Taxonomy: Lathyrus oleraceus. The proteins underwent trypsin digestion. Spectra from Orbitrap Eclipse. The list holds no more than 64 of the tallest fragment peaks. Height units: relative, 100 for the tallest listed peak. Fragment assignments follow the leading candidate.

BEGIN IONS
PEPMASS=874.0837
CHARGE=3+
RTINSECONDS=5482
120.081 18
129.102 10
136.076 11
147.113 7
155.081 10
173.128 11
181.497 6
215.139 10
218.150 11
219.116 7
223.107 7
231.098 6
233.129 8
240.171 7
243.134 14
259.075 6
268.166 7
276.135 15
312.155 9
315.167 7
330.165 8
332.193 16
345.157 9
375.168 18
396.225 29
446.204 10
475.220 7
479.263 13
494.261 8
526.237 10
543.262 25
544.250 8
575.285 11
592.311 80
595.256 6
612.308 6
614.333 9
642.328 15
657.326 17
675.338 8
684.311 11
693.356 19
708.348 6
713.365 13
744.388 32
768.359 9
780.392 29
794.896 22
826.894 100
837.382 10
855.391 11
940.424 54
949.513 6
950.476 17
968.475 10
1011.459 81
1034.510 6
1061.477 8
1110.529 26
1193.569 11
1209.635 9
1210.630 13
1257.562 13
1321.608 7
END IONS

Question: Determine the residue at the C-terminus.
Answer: K = lysine.

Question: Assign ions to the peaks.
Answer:
m/z 147.113: y1
m/z 218.150: y2
m/z 332.193: y3
m/z 592.311: y5
m/z 693.356: y6
m/z 780.392: y7
m/z 940.424: y8
m/z 1011.459: y9
m/z 1110.529: y10
m/z 1257.562: y11
m/z 826.894: y15++
m/z 243.134: b2
m/z 330.165: b3
m/z 768.359: b6
m/z 855.391: b7
m/z 968.475: b8
m/z 129.102: y1-H2O
m/z 315.167: y3-NH3
m/z 575.285: y5-NH3
m/z 1193.569: y11-CH4SO
m/z 684.311: y12-H2O++
m/z 794.896: y15-CH4SO++
m/z 312.155: b3-H2O
m/z 475.220: b4-H2O
m/z 837.382: b7-H2O
m/z 215.139: a2
m/z 155.081: internal PG
m/z 268.166: internal IPG
m/z 276.135: internal FQ
m/z 375.168: internal QM(ox)V
m/z 396.225: internal PGIQ
m/z 446.204: internal GIQM(ox)
m/z 543.262: internal PGIQM(ox)
m/z 642.328: internal PGIQM(ox)V
m/z 120.081: imm. F
m/z 136.076: imm. Y

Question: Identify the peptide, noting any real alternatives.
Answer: LESYFQSIPGIQM(ox)VAC(cam)STPYNAK
ID confidence: 99%
Alternatives: n/a

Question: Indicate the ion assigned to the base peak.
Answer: m/z 826.894 = y15++; the last 15 residues (PGIQMVACSTPYNAK), charge 2+.

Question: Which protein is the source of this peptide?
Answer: pyruvate dehydrogenase (acetyl-transferring) (KIW84_072048, A0A9D4VME0, Pisum sativum), residues 216 to 238.

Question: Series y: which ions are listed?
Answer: y1, y2, y3, y5, y6, y7, y8, y9, y10, y11 and y15.

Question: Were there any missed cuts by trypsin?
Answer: Zero.